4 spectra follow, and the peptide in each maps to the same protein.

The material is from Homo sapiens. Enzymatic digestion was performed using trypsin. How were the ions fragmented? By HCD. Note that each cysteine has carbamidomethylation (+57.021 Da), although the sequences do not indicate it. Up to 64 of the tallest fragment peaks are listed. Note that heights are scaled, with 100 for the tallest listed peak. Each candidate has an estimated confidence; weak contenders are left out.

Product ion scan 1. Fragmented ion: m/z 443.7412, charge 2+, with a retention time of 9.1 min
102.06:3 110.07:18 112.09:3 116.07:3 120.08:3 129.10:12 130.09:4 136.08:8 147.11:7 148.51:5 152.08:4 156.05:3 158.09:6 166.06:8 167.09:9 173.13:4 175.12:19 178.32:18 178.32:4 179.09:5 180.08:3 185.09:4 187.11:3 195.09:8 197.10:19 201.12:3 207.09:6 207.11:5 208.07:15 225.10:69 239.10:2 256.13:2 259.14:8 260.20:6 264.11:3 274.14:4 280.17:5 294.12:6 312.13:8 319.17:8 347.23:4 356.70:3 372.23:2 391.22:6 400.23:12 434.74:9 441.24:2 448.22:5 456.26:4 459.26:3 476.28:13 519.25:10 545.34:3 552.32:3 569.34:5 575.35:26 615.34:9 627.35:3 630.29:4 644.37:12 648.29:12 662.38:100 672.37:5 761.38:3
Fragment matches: y1 +R 175.12; y4 +SLT 476.28; y5 +V 575.35; y6 +S 662.38; y7^2 +H 400.23; b2 +SH 225.10; b3 +S 312.13; y1-17 158.09; y2-17 259.14; y3-17 372.23; y4-17 459.26; y6-18 644.37; y7-18^2 391.22; b2-18 207.09; b3-18 294.12; a2 197.10; precursor-18^2 434.74; int. SL-28 173.13; int. SV 187.11; int. SL 201.12; int. SVS-18 256.13; int. SVS 274.14; H immonium 110.07; R-17 immonium 112.09
Peptide: SHSVSLTR 99%

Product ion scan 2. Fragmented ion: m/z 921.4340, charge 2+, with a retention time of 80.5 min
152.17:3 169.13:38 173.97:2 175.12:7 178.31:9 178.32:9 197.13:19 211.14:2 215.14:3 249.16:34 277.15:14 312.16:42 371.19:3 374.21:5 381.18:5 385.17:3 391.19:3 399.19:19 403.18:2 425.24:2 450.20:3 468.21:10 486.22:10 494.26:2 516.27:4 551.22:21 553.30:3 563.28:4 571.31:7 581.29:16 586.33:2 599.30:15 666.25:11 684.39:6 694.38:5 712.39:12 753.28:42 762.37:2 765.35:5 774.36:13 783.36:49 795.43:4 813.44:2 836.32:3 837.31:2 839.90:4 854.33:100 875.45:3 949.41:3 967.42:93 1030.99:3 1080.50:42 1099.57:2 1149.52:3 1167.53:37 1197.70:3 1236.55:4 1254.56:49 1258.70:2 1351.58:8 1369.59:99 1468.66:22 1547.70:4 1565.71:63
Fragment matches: y1 +R 175.12; y3 +SE 391.19; y4 +C 551.22; y5 +D 666.25; y6 +S 753.28; y7 +T 854.33; y8 +L 967.42; y9 +L 1080.50; y10 +S 1167.53; y11 +S 1254.56; y12 +N[Deamidated] 1369.59; y13 +V 1468.66; y14 +P 1565.71; y14^2 783.36; y15^2 +L 839.90; b2 +YL 277.15; b3 +P 374.21; b7 762.37; b8 +L 875.45; y7-18 836.32; y7-17 837.31; y8-18 949.41; y10-18 1149.52; y11-18 1236.55; y12-18 1351.58; y14-18 1547.70; y14-18^2 774.36; a2 249.16; int. PV-28 169.13; int. PV 197.13; int. LP 211.14; int. LT 215.14; int. PVN[Deamidated] 312.16; int. PVN[Deamidated]S 399.19; int. N[Deamidated]SSL 403.18; int. LPVN[Deamidated] 425.24; int. PVN[Deamidated]SS 486.22; int. PVN[Deamidated]SSL 599.30
Peptide: YLPVN[Deamidated]SSLLTSDCSER 99%

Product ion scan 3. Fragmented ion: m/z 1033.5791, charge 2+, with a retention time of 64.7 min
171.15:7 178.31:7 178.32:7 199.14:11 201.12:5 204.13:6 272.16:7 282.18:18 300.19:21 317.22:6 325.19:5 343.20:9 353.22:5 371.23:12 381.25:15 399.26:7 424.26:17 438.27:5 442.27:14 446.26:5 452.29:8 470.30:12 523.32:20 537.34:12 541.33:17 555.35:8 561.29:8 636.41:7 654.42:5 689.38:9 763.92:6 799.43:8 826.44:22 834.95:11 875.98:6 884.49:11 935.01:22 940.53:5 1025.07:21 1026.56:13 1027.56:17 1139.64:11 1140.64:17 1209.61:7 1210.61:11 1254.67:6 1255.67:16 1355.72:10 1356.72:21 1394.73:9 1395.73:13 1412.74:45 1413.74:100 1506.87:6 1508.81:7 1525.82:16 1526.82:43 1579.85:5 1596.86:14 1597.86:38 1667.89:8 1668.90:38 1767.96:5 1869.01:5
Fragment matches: y2 +GK 204.13; y3 +I 317.22; y4 +E 446.26; y5 +D 561.29; y6 +K 689.38; y7 +H 826.44; y9 +SI 1026.56; y10 +I 1139.64; y11 +N[Deamidated] 1254.67; y12 +T 1355.72; y13 +G 1412.74; y14 +L 1525.82; y15 +A 1596.86; y16 +A 1667.89; b2 +VV 199.14; b3 +T 300.19; b4 +V 399.26; b5 +A 470.30; b6 +A 541.33; b7 +L 654.42; y13-18 1394.73; b3-18 282.18; b4-18 381.25; b5-18 452.29; b6-18 523.32; b7-18 636.41; a2 171.15; int. VT 201.12; int. TVA 272.16; int. TVAA 343.20; int. VTVA 371.23; y13-18 iso1 1395.73
Peptide: VVTVAALGTN[Deamidated]ISIHKDEIGK 98%

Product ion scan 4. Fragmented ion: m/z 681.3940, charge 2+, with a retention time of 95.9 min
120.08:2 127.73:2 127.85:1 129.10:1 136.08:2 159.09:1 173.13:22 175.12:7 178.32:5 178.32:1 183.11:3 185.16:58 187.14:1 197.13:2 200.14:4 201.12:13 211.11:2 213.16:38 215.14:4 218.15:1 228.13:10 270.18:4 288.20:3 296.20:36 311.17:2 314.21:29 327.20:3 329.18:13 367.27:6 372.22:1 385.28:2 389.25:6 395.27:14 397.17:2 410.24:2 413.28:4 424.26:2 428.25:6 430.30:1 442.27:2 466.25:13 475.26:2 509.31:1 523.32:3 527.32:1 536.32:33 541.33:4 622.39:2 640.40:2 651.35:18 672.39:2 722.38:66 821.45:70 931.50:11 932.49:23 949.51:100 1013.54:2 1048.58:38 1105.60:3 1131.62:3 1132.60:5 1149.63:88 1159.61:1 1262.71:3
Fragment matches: y1 +R 175.12; y2 +L 288.20; y3 +T 389.25; y4 +F 536.32; y5 +N[Deamidated] 651.35; y6 +A 722.38; y7 +V 821.45; y8 +Q 949.51; y8^2 475.26; y9 +V 1048.58; y10 +T 1149.63; y11 +I 1262.71; b2 +VI 213.16; b3 +T 314.21; b4 +V 413.28; b5 +Q 541.33; b6 +V 640.40; y3-17 372.22; y8-18 931.50; y8-17 932.49; y8-18^2 466.25; y10-18 1131.62; y10-17 1132.60; b3-18 296.20; b4-18 395.27; b5-18 523.32; b6-18 622.39; a2 185.16; a4 385.28; precursor-18^2 672.39; int. TV-28 173.13; int. TV-18 183.11; int. IT-28 187.14; int. IT-18 197.13; int. VQ-28 200.14; int. TV 201.12; int. IT 215.14; int. VQ 228.13; int. TVQ-18 311.17; int. VQV 327.20; int. TVQ 329.18; int. TVQV 428.25; int. ITVQ 442.27; F immonium 120.08
Peptide: VITVQVAN[Deamidated]FTLR 99%

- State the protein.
  IgGFc-binding protein (FCGBP, Q9Y6R7).